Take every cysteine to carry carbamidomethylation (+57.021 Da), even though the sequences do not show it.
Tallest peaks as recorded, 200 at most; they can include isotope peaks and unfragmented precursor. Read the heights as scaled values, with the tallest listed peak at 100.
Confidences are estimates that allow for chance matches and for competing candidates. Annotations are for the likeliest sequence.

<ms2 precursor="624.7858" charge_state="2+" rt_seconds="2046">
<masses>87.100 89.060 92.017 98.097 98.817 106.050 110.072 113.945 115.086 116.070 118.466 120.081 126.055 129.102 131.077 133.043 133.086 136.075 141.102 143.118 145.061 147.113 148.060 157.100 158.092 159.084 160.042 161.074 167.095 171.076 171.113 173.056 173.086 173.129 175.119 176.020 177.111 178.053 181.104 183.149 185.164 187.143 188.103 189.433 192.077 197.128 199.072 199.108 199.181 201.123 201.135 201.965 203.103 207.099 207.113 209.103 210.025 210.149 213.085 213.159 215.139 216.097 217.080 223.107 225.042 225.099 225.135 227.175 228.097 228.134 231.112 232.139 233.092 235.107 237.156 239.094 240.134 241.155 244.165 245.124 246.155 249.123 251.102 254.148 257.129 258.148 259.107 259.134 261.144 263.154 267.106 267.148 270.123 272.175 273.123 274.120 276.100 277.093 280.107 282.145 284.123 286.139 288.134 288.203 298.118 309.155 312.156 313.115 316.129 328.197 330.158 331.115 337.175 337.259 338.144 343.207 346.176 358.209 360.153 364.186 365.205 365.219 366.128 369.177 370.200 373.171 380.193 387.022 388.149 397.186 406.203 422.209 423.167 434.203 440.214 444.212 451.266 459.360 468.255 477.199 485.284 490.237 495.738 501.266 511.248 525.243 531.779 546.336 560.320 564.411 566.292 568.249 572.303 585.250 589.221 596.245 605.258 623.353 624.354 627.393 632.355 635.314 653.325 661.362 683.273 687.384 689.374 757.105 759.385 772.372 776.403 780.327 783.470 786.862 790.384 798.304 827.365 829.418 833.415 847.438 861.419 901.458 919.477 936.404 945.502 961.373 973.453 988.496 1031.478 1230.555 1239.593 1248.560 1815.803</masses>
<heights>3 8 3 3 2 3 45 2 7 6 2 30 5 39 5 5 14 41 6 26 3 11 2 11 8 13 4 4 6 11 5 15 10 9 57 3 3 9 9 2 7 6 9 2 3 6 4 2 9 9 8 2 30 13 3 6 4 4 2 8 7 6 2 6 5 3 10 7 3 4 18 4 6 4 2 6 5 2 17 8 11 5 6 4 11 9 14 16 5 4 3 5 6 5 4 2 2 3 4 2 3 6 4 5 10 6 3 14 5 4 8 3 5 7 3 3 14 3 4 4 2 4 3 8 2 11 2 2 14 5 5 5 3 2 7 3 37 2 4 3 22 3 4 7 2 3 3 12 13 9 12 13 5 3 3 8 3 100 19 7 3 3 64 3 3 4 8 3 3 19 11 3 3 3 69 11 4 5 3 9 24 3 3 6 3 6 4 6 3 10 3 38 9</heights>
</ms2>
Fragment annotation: 175.119 y(1), 288.203 y(2), 451.266 y(3), 566.292 y(4), 653.325 y(5), 790.384 y(6), 861.419 y(7), 495.738 y(8)(2+), 259.107 b(2), 388.149 b(3), 596.245 b(5), 683.273 b(6), 798.304 b(7), 961.373 b(8), 158.092 y(1)-NH3, 635.314 y(5)-H2O, 772.372 y(6)-H2O, 422.209 y(7)-H2O(2+), 231.112 a(2), 360.153 a(3), 568.249 a(5), 1248.560 precursor, 338.144 int(EAH), 366.128 int(SDY), 110.072 immonium H, 120.081 immonium F, 136.075 immonium Y
Call: (pyro)-QFEAHSDYIR
Match confidence: 0.99
PTMs: cyclisation to pyroglutamate on the N-terminus
Molecular formula: C56H77N15O18
Theoretical neutral mass: 1247.5571 Da
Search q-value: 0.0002
Protein: Coatomer subunit beta' (LOC112289137, A9SAN0)
Observed mass: 1247.557 Da
Residues whose order the peaks leave open: Q1-F2

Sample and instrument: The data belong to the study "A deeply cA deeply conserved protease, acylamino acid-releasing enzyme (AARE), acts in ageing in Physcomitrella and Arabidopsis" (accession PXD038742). The study examines the role of acylamino acid-releasing enzymes (AARE), proteases acting on oxidized proteins, in plant ageing in the moss Physcomitrella and in Arabidopsis. Proteomics here covers immunoprecipitations of Citrine-tagged PpAARE isoforms from Physcomitrella protonema to identify the tagged protein and its interaction partners, including other AARE isoforms. Protonema extracts; anti-GFP (GFP-Trap) immunoprecipitation of Citrine-tagged AARE; SDS-PAGE band excision or on-bead trypsin digestion, C18 StageTips; nanoLC-MS/MS on Orbitrap Q Exactive Plus; Mascot and MaxQuant label-free quantification. Conditions of this sample: organism: Physcomitrella patens. The digest was prepared with trypsin.